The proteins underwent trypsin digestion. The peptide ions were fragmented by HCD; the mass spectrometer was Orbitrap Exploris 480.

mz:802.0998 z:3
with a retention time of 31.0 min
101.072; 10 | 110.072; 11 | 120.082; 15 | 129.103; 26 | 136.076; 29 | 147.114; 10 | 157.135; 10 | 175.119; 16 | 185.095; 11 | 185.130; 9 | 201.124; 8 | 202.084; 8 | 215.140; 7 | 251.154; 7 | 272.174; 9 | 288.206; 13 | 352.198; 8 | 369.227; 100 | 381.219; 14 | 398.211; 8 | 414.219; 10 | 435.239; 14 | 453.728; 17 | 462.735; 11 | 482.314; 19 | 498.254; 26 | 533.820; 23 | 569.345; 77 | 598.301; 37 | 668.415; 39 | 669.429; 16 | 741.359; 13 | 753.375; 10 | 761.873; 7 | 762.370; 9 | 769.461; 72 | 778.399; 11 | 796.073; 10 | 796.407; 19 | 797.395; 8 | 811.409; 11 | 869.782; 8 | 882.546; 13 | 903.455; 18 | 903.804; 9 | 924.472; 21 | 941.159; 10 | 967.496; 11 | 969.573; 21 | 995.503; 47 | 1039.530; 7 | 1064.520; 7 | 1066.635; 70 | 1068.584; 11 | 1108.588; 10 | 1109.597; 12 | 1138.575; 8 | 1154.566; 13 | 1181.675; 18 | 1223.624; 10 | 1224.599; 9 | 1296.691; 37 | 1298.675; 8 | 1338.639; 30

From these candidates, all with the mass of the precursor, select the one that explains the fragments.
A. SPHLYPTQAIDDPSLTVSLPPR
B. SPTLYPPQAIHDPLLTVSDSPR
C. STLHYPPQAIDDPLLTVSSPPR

A fits best.

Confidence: 90%
Fragment assignments: 101.072 is imm. Q, 110.072 is imm. H, 136.076 is imm. Y, 157.135 is int AI-CO, 175.119 is y1, 185.095 is b2, 185.130 is int AI, 201.124 is int SL, 215.140 is int LT, 251.154 is int HL, 272.174 is y2, 352.198 is y3-NH3, 369.227 is y3, 414.219 is int HLY, 435.239 is b4, 453.728 is b8-H2O(2+), 462.735 is b8(2+), 482.314 is y4, 498.254 is b9(2+), 533.820 is y10(2+), 569.345 is y5, 598.301 is b5, 668.415 is y6, 761.873 is b14(2+), 762.370 is b14(2+) isotope, 769.461 is y7, 778.399 is b7-H2O, 796.407 is b7, 882.546 is y8, 924.472 is b8, 969.573 is y9, 995.503 is b9, 1066.635 is y10, 1108.588 is b10, 1109.597 is b10 isotope, 1181.675 is y11, 1223.624 is b11, 1296.691 is y12, 1338.639 is b12